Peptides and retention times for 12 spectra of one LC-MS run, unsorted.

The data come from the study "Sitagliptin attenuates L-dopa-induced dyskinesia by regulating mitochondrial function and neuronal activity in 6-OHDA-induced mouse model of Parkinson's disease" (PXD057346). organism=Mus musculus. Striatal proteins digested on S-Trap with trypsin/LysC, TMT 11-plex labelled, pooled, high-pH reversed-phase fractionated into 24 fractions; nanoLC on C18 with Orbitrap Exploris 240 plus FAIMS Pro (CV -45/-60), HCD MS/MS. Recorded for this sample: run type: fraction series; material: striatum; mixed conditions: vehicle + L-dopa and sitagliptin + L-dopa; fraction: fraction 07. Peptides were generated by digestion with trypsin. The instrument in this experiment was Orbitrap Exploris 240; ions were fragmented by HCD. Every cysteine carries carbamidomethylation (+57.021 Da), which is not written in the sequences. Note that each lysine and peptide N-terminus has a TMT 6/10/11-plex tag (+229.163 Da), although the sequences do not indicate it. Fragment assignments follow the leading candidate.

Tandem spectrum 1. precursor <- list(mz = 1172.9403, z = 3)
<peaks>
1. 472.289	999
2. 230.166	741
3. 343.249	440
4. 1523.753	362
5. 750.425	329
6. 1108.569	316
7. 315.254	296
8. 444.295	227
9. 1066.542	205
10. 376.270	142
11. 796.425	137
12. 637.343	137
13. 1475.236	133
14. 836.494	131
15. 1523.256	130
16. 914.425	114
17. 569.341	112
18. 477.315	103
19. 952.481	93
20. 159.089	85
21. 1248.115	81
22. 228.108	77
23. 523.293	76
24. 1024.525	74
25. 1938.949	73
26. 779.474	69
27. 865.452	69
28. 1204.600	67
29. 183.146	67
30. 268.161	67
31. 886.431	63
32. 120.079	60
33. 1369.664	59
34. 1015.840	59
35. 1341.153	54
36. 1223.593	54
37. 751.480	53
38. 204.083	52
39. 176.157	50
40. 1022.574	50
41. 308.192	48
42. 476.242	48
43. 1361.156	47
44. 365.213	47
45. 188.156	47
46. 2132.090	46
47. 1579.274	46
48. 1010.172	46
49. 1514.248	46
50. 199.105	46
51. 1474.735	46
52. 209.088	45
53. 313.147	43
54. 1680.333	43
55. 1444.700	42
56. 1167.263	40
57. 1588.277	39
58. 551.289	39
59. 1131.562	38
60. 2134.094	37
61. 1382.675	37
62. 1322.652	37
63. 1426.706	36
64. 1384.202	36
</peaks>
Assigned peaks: F immonium (120.079), W immonium (159.089), int. PT (199.105), cleaved tag (230.166), int. PLG (268.161), int. PPL (308.192), int. PTN (313.147), a1 (315.254), b1 (343.249), int. PPLG (365.213), y1 (376.270), a2 (444.295), b2 (472.289), y2 (477.315), int. PPLGW (551.289), b3 (569.341), y3 (637.343), y4 (750.425), a5 (751.480), b5 (779.474), y12++ (796.425), b6 (836.494), y5 (865.452), y6 (952.481), y25+++ (1015.840), b7 (1022.574), y17++ (1066.542), y8 (1108.569), p-NH3+++ (1167.263), y19++ (1204.600), y9 (1223.593), y20++ (1248.115), y10 (1322.652), y21++ (1341.153), y22-NH3++ (1361.156), y22++ (1369.664), y24++ (1474.735), y24++ isotope (1475.236), y25-H2O++ (1514.248), y25++ (1523.256), y25++ isotope (1523.753), y26-NH3++ (1579.274), y17 (2132.090)
Call: IEPPLGWSFEPTNVELRVDGVSDICTK - 0.99
Recorded at 107.1 min

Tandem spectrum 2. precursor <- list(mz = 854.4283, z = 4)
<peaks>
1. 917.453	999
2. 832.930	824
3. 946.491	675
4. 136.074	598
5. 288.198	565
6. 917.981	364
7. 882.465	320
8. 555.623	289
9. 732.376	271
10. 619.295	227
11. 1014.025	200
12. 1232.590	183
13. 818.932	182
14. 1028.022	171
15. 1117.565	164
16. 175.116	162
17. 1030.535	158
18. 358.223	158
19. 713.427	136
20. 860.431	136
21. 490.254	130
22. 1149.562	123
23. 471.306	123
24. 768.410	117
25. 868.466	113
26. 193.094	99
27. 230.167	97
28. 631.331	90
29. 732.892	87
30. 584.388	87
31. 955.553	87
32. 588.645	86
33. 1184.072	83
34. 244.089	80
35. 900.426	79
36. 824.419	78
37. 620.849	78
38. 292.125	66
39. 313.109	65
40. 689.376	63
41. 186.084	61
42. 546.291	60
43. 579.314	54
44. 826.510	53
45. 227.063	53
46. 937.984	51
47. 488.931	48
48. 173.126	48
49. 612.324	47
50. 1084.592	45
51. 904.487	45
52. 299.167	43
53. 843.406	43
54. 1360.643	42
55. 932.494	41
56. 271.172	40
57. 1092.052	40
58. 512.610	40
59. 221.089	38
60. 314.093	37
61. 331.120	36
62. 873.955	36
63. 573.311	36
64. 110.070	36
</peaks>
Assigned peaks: H immonium (110.070), Y immonium (136.074), y1 (175.116), int. GQ (186.084), int. GY-CO (193.094), int. GY (221.089), cleaved tag (230.167), int. QD (244.089), y2-NH3 (271.172), y2 (288.198), int. YQ (292.125), int. IGQ (299.167), int. QDS-H2O (313.109), int. QDS (331.120), b1 (358.223), b2 (471.306), b10+++ (488.931), y4 (490.254), b11+++ (512.610), b12+++ (555.623), b3 (584.388), b13+++ (588.645), b14+++ (612.324), y5 (619.295), b8++ (620.849), b15+++ (631.331), b9++ (689.376), b4 (713.427), y6 (732.376), b10++ (732.892), b11++ (768.410), b12-NH3++ (824.419), b5 (826.510), b12++ (832.930), y7-NH3 (843.406), y7 (860.431), b13-NH3++ (873.955), b13++ (882.465), y8-NH3 (900.426), y8 (917.453), b14++ (917.981), b15-NH3++ (937.984), b15++ (946.491), b6 (955.553), b16++ (1028.022), y9 (1030.535), b7 (1084.592), b17++ (1092.052), y10 (1117.565), b18++ (1149.562), b19-H2O++ (1184.072), y11 (1232.590), y12 (1360.643)
Call: QILELEERHSAEVAGYQDSIGQLESDLR - 0.99
Recorded at 82.8 min

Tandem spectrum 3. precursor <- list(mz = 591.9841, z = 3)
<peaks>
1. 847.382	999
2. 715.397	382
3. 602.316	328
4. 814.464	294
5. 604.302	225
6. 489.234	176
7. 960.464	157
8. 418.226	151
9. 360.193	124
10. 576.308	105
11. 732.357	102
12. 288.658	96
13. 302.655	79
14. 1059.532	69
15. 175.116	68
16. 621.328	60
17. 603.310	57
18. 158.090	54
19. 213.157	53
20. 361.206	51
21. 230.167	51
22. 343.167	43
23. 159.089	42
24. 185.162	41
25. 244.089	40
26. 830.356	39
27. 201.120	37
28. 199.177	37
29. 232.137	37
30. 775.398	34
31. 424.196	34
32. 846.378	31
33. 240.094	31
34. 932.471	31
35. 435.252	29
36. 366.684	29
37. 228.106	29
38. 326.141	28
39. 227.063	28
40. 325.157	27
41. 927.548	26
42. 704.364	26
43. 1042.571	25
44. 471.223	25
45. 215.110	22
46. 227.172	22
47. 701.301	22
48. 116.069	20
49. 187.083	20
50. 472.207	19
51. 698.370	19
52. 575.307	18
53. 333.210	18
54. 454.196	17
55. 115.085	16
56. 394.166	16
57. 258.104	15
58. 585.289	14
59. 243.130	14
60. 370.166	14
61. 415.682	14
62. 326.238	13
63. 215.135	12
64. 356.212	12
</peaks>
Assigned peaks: y1-NH3 (158.090), W immonium (159.089), y1 (175.116), int. IV-CO (185.162), int. LL-CO (199.177), int. IV (213.157), y2-NH3 (215.110), int. LE-CO (215.135), int. LL (227.172), cleaved tag (230.167), y2 (232.137), int. EQ-H2O (240.094), int. LE (243.130), int. QD (244.089), int. EQ (258.104), int. IVL (326.238), a1 (333.210), y3-NH3 (343.167), int. LLE (356.212), y3 (360.193), b1 (361.206), b2 (418.226), y4-H2O (471.223), y4-NH3 (472.207), y4 (489.234), a3 (576.308), y5-NH3 (585.289), y5 (602.316), b3 (604.302), y6-NH3 (698.370), a4 (704.364), y6 (715.397), b4 (732.357), y7 (814.464), b5-NH3 (830.356), b5 (847.382), y8 (927.548), a6 (932.471), b6 (960.464), y9 (1042.571), b7 (1059.532)
Call: MGWQDIVLLEQGR - 0.99
Recorded at 98.7 min

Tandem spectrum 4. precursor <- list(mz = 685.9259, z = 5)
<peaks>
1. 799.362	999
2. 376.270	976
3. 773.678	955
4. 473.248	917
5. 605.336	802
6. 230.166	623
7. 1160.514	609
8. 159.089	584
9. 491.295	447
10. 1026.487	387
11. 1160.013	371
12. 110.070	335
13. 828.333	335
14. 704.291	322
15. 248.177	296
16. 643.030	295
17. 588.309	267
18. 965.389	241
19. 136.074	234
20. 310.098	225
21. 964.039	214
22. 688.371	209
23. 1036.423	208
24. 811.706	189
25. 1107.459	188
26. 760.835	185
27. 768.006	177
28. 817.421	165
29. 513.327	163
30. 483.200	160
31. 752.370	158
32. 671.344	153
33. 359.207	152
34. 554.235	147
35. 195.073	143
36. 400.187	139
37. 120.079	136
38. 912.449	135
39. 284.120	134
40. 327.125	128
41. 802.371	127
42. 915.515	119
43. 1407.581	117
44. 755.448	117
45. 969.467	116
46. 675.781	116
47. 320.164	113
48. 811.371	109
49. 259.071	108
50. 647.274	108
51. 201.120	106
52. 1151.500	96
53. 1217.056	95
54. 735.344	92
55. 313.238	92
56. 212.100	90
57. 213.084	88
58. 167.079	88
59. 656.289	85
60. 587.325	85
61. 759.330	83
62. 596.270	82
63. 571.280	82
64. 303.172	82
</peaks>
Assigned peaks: H immonium (110.070), W immonium (159.089), int. NP (212.100), cleaved tag (230.166), int. PAD (284.120), y3++ (303.172), int. PND (327.125), b1 (359.207), y1 (376.270), b2 (473.248), y2 (491.295), y3-H2O (587.325), y3-NH3 (588.309), y3 (605.336), y4-CH4SO (688.371), b19+++ (735.344), y4 (752.370), b20+++ (773.678), b5 (799.362), b21+++ (811.371), b21+++ isotope (811.706), b6 (912.449), b7 (969.467), b8 (1026.487), b20-NH3++ (1151.500), b20++ (1160.013), b20++ isotope (1160.514)
Call: ENPNDLGGWAAHGDRESPADLLEM(ox)NDK - 0.99
Recorded at 69.2 min

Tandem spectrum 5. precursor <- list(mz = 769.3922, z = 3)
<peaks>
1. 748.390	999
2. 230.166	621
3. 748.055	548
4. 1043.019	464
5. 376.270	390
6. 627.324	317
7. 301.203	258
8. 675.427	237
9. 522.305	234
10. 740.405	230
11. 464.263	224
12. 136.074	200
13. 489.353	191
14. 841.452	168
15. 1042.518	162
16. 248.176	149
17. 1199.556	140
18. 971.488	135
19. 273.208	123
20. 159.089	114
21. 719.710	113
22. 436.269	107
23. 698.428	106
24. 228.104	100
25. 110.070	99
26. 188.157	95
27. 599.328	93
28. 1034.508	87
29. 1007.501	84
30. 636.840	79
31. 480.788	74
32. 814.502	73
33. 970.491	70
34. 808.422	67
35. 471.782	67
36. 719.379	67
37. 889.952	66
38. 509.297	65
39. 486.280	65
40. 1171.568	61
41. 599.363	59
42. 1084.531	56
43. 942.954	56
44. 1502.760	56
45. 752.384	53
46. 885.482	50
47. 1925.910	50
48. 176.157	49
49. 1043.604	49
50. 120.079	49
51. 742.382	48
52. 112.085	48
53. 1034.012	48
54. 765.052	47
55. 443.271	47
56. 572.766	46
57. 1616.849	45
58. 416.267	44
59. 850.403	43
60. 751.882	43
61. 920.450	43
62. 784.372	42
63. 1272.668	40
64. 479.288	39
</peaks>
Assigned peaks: R-NH3 immonium (112.085), Y immonium (136.074), W immonium (159.089), cleaved tag (230.166), a1 (273.208), b1 (301.203), y1 (376.270), y4++ (416.267), a2 (436.269), b2 (464.263), y5-H2O++ (471.782), y5++ (480.788), y2 (489.353), a3 (599.328), b3 (627.324), y3 (675.427), b4 (740.405), p-CH4SO+++ (748.055), p-CH4SO+++ isotope (748.390), y4-NH3 (814.502), b5 (841.452), b6 (970.491), y6-CH4SO (1043.604), b7 (1084.531), a8 (1171.568), b8 (1199.556), y8-CH4SO (1272.668), y10-CH4SO (1502.760)
Call: AYYLTENDM(ox)ERWIK - 0.99
Recorded at 66.1 min

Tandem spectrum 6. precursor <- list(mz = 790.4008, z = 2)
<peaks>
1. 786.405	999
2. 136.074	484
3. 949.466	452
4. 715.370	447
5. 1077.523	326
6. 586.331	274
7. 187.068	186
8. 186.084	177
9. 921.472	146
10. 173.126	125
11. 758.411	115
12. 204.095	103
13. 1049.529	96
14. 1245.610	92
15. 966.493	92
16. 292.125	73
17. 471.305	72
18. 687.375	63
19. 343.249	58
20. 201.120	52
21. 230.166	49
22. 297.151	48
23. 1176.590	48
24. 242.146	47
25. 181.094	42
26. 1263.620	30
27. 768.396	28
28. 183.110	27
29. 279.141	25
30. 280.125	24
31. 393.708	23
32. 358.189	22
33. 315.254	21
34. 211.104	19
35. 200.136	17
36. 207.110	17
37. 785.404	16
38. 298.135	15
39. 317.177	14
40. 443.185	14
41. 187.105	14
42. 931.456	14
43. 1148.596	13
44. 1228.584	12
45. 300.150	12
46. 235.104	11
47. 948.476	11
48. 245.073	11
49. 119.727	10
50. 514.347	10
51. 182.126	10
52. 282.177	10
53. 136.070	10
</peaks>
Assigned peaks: Y immonium (136.074), int. SL-CO (173.126), int. SL-H2O (183.110), y2-H2O (186.084), y2-NH3 (187.068), int. VS (187.105), int. SL (201.120), y2 (204.095), int. AY-CO (207.110), cleaved tag (230.166), int. AY (235.104), int. LQ (242.146), int. DE (245.073), int. YQ (292.125), y3-NH3 (300.150), a1 (315.254), y3 (317.177), b1 (343.249), b2 (471.305), b3 (586.331), a4 (687.375), b4 (715.370), a5 (758.411), b5-H2O (768.396), b5 (786.405), a6 (921.472), b6-H2O (931.456), b6 (949.466), a7 (1049.529), b7 (1077.523), a8 (1148.596), b8 (1176.590), b9-H2O (1245.610), b9 (1263.620)
Call: LQDEAYQVSLQG - 0.99
Recorded at 77.3 min

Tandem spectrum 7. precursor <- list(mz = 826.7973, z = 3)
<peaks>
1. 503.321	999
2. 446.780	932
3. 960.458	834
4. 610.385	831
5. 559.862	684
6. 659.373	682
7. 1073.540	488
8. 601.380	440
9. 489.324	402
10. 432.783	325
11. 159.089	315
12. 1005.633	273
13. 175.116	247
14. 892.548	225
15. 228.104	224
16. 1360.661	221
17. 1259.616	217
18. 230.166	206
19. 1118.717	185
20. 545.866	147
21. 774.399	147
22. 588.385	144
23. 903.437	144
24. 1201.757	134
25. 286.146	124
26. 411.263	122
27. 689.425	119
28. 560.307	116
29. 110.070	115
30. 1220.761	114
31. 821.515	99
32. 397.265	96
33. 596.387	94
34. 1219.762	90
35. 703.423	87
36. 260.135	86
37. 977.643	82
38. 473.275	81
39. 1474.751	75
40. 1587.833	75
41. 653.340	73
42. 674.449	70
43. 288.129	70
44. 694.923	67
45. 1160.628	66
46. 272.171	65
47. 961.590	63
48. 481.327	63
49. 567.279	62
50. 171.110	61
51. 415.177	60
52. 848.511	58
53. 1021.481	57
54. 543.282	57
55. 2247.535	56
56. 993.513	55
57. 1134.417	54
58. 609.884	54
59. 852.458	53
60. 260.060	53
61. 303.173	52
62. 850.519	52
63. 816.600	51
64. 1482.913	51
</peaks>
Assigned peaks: W immonium (159.089), int. IG (171.110), y1 (175.116), cleaved tag (230.166), int. TW-CO (260.135), y2-NH3 (286.146), int. TW (288.129), y2 (303.173), b3++ (411.263), int. IGED (415.177), b4++ (446.780), y4 (473.275), b5++ (503.321), y5-NH3 (543.282), b6++ (559.862), y5 (560.307), b7-H2O++ (601.380), b7++ (610.385), y6 (659.373), b2 (674.449), b8++ (703.423), y7 (774.399), b3 (821.515), b4 (892.548), y8 (903.437), y9 (960.458), a5 (977.643), b5 (1005.633), y10 (1073.540), b6 (1118.717), b7-H2O (1201.757), b7 (1219.762), b7 isotope (1220.761), y11 (1259.616), y12 (1360.661)
Call: SKFALITWIGEDVSGLQR - 0.99
Recorded at 106.5 min

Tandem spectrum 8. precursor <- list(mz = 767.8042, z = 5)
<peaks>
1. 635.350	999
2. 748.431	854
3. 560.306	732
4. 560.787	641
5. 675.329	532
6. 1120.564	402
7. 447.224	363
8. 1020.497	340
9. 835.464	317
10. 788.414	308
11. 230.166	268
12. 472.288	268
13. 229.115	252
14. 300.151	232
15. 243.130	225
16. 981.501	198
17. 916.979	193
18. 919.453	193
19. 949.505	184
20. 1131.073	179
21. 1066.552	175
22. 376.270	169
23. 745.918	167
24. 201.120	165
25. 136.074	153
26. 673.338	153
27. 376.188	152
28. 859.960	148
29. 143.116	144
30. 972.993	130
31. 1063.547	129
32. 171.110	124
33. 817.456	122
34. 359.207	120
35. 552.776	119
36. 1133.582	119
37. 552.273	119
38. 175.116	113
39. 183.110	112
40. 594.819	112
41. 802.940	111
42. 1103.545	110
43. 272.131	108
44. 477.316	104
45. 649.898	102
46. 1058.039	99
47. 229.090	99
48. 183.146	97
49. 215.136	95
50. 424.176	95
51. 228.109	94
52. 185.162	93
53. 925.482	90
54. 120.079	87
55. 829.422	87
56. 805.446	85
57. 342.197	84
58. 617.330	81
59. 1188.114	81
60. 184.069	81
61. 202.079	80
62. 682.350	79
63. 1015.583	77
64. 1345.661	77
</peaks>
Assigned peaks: Y immonium (136.074), int. GI-CO (143.116), int. GI (171.110), y1 (175.116), int. LS-H2O (183.110), int. SN-H2O (184.069), int. LS (201.120), int. SN (202.079), int. LT (215.136), int. NN (229.090), int. EV (229.115), cleaved tag (230.166), int. IE (243.130), y2-NH3 (272.131), int. GIE (300.151), int. IEV (342.197), b1 (359.207), y3 (376.188), y4 (447.224), b2 (472.288), y5 (560.306), b3 (635.350), y6 (675.329), y11++ (745.918), b4 (748.431), y7 (788.414), y12++ (802.940), b5-H2O (817.456), b5 (835.464), y13++ (859.960), y14++ (916.979), y8 (919.453), b6 (949.505), y15-NH3++ (972.993), y15++ (981.501), y9 (1020.497), y17-NH3++ (1058.039), b7 (1063.547), y17++ (1066.552), b8-NH3 (1103.545), b8 (1120.564), y18++ (1131.073), y10 (1133.582), b10-NH3 (1345.661)
Call: ELYLSNNGIEVIEGLENNNKLTMLDIASNR - 0.99
Recorded at 112.8 min

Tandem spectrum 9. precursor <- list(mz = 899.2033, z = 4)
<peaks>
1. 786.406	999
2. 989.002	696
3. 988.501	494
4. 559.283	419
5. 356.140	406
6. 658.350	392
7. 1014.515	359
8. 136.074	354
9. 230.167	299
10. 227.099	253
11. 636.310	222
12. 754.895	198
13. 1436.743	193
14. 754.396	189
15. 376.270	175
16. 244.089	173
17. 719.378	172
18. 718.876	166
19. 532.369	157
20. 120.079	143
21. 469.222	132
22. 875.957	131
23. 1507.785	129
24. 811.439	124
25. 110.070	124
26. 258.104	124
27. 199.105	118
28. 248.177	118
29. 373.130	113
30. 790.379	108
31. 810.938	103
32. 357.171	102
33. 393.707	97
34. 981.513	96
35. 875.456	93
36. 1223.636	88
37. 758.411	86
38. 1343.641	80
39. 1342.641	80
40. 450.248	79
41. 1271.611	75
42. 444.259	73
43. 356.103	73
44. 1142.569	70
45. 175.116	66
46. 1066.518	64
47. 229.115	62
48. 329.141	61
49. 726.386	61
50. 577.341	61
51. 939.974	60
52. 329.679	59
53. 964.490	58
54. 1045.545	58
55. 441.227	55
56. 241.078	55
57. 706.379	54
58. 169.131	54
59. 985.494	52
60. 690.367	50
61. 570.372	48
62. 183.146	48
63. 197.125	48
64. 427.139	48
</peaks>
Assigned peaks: Y immonium (136.074), int. PE-CO (199.105), int. PE (227.099), int. ID (229.115), cleaved tag (230.167), int. DQ (244.089), int. QE (258.104), int. QEA (329.141), int. PEE (356.140), int. QID (357.171), int. DQE (373.130), y1 (376.270), b2 (444.259), int. LPEE (469.222), y2 (532.369), b3 (559.283), b4 (658.350), y10++ (690.367), y11++ (718.876), y11++ isotope (719.378), y12++ (754.396), y12++ isotope (754.895), a5 (758.411), b5 (786.406), y13++ (810.938), y13++ isotope (811.439), y14++ (875.456), y14++ isotope (875.957), y15++ (939.974), y6-NH3 (964.490), y6 (981.513), y16++ (988.501), y16++ isotope (989.002), b7 (1014.515), b8 (1142.569), y8 (1223.636), b9 (1271.611), b10 (1342.641), b10 isotope (1343.641), y11 (1436.743), y12 (1507.785)
Call: DVDVQIDQEAYLPEEIAGGVEIYNGDRK - 0.99
Recorded at 99.2 min

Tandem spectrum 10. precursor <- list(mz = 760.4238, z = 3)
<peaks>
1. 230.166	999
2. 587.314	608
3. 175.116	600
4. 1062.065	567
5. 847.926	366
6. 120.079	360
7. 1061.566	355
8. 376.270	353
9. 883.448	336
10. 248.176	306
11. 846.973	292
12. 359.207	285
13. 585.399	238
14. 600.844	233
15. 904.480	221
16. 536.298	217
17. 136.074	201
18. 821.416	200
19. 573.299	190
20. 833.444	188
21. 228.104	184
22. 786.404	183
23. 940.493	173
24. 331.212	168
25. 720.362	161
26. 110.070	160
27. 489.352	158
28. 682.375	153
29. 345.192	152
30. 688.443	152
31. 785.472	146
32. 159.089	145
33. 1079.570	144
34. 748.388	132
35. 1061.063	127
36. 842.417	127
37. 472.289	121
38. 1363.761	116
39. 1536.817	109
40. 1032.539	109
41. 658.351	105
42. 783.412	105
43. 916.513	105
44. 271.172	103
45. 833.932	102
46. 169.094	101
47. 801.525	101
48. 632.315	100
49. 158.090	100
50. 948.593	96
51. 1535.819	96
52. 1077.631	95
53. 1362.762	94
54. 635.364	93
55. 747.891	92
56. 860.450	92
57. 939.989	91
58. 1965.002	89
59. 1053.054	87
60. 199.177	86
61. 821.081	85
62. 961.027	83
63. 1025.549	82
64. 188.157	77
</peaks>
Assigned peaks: Y immonium (136.074), y1-NH3 (158.090), y1 (175.116), cleaved tag (230.166), y2-NH3 (271.172), a1 (331.212), b1 (359.207), b2 (472.289), y5 (585.399), b3 (587.314), b7++ (600.844), b4 (658.351), b8++ (682.375), b9++ (747.891), b9++ isotope (748.388), b10++ (783.412), y7 (785.472), b5 (786.404), y13++ (846.973), b11++ (847.926), b12++ (883.448), y14++ (904.480), y8 (916.513), b13++ (939.989), b13++ isotope (940.493), y15++ (961.027), y9-H2O (1061.566), y9 (1079.570)
Call: EIDAQGKYMAEALLLR - 0.99
Recorded at 89.4 min

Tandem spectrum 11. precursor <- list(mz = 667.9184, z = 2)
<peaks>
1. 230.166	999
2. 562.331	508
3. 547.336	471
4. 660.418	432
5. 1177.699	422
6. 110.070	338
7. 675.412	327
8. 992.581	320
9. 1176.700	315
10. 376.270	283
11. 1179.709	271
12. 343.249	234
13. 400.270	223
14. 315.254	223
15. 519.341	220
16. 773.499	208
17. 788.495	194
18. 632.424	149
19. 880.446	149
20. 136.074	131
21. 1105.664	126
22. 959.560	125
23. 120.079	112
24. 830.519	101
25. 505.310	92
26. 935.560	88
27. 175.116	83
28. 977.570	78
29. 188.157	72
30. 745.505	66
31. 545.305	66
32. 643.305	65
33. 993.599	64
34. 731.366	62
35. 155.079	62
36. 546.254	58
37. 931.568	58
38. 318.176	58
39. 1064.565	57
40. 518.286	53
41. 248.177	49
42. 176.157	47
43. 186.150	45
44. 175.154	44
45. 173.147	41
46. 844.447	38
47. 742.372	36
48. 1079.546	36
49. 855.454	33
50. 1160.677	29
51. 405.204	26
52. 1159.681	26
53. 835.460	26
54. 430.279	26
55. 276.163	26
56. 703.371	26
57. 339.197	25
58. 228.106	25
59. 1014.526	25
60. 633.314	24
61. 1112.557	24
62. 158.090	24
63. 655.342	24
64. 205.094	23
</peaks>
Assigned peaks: F immonium (120.079), int. GF (205.094), cleaved tag (230.166), a1 (315.254), int. GFL (318.176), b1 (343.249), y1 (376.270), b2 (400.270), y2 (505.310), a3 (519.341), y3-NH3 (545.305), b3 (547.336), y3 (562.331), a4 (632.424), b4 (660.418), y4 (675.412), a5 (745.505), b5 (773.499), y5 (788.495), b6 (830.519), a7 (931.568), y6 (935.560), b7 (959.560), y7 (992.581)
Call: LGFLLGEK - 0.99
Recorded at 91.0 min

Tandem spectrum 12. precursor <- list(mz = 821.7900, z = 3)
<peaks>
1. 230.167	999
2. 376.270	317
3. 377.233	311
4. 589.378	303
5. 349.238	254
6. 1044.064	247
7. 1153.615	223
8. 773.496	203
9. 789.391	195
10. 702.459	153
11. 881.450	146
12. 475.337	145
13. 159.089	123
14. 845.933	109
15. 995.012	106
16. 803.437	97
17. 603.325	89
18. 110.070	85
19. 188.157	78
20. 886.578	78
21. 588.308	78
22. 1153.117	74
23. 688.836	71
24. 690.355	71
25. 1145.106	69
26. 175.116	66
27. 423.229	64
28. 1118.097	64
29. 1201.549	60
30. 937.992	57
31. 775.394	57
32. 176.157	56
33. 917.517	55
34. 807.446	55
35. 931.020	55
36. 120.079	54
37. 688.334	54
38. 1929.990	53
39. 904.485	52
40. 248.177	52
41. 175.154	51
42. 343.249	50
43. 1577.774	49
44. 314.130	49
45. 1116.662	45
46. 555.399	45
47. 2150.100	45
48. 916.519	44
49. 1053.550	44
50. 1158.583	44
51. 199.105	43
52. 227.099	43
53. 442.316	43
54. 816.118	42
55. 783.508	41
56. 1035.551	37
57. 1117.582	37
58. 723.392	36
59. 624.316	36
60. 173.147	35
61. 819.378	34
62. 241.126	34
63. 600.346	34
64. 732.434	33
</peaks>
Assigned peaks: F immonium (120.079), int. PE-CO (199.105), int. PE (227.099), cleaved tag (230.167), int. PES (314.130), a1 (349.238), y1 (376.270), b1 (377.233), y2 (475.337), b8++ (588.308), y3 (589.378), b3 (603.325), b4 (690.355), y4 (702.459), y5 (773.496), b12++ (789.391), b5 (803.437), p-NH3+++ (816.118), b13++ (845.933), b14++ (881.450), y6 (886.578), b6 (904.485), y15++ (931.020), b15++ (937.992), b16++ (995.012), y17++ (1044.064), y8 (1116.662), b8-NH3 (1158.583), b12 (1577.774)
Call: FPESLTRDTATEIAINVK - 0.99
Recorded at 82.9 min